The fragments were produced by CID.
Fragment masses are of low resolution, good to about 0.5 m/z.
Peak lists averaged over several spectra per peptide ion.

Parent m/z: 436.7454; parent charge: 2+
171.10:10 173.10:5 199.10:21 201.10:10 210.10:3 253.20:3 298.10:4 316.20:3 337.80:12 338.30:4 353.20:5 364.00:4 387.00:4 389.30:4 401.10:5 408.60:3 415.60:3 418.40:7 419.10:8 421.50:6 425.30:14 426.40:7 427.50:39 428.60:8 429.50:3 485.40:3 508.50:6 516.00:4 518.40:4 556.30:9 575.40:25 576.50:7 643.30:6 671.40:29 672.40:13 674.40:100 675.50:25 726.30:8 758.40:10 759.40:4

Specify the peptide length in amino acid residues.
Peptide length = 8 residues.

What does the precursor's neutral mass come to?
From (m/z − 1.00728) × 2 we get 871.476 Da.

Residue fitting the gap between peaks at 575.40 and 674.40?
The spacing of 99.00 matches valine (V), whose residue mass is 99.07.

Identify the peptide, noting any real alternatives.
  VVVGEVDR: 99%

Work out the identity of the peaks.
y6	674.40
precursor-H2O++	427.50
y5	575.40
y6 isotope	675.50
b2	199.10
y6++	337.80
a2	171.10
y5 isotope	576.50
y3	389.30
y4	518.40

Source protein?
Coagulation factor X (F10, P25155), residues 292 to 299.

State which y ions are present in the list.
y3, y4, y5 and y6.